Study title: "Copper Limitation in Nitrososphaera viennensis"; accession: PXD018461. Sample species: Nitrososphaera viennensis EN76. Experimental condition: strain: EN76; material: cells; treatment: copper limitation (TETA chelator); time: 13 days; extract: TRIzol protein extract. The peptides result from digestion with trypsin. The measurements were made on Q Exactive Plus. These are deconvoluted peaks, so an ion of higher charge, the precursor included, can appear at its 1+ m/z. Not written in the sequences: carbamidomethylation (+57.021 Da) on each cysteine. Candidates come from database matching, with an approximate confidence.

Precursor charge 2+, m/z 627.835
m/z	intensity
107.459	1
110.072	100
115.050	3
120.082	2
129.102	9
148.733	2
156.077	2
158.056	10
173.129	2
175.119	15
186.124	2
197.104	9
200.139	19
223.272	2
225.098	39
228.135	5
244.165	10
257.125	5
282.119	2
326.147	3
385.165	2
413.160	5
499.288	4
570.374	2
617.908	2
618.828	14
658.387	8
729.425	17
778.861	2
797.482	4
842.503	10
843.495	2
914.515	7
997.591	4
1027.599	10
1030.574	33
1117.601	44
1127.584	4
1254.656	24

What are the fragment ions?
110.072,immonium H
175.119,y1+
197.104,a2+
225.098,b2+
282.119,b3+
385.165,a4+
413.160,b4+
618.828,precursor-H2O++
658.387,y6+
729.425,y7+
842.503,y8+
1030.574,y10+
1117.601,y11+
1254.656,precursor+

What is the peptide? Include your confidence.
HSGMLAGIELAR
Estimated confidence: high